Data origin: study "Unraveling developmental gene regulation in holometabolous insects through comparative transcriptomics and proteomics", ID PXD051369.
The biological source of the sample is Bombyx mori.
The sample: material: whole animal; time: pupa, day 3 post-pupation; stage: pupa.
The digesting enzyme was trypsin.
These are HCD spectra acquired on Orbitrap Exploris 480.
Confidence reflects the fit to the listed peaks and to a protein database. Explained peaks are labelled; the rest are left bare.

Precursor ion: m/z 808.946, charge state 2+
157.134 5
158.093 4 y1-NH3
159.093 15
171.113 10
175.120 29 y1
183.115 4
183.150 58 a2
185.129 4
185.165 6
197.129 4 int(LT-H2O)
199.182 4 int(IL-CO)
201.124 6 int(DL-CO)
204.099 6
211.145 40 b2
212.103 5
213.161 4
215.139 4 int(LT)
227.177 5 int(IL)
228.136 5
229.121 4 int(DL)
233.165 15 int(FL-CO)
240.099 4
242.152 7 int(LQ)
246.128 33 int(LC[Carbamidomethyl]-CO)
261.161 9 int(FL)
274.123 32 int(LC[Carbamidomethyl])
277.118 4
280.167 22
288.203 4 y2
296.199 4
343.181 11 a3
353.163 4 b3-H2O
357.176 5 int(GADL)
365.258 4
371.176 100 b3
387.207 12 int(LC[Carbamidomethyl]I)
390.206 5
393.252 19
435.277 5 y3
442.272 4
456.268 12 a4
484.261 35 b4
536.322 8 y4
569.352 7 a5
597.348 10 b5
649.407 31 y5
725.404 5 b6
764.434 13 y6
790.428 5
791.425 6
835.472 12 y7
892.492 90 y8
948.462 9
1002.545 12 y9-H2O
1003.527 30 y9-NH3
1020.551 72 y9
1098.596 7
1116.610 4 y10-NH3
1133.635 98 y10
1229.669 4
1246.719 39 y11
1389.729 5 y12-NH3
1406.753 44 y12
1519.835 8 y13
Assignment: PLC[Carbamidomethyl]ILQGADLTFLR
Conf.: 0.99
Modifications: carbamidomethylation on C3
Calculated monoisotopic mass: 1615.8756 Da
Matched intensity: 85%
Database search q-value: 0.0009
Precursor neutral mass: 1615.877 Da
Residues whose order the peaks leave open: none